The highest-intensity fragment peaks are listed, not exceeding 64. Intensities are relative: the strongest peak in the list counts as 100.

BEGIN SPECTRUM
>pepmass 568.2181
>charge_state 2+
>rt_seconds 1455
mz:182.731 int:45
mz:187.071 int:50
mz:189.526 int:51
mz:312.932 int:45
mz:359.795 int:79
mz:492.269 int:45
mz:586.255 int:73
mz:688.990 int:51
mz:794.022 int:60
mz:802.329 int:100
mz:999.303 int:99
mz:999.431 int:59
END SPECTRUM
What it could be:
1) ADM(ox)SEYM(ox)EK (0.90)
Chemical formula: C45H70N10O20S2 | Mass error: +0.6 ppm | Cleavages seen: 3 of 8 | Taxon: Chlorobaculum tepidum | Observed mass: 1134.422 Da | Stretches of unproven order: A1-D2, S4-E5, Y6-K9
Fragment assignments:
  802.329 y6+
  586.255 y4+
  187.071 b2+

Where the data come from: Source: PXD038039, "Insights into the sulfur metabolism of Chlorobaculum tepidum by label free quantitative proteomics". The biological material was derived from Chlorobaculum tepidum TLS. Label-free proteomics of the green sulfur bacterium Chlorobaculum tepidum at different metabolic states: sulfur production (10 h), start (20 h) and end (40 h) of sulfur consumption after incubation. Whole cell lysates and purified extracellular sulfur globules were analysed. The sample: material: whole cell lysate; time: 40 hours post incubation. The peptides come from proteins digested with trypsin. Peptide fragmentation: HCD.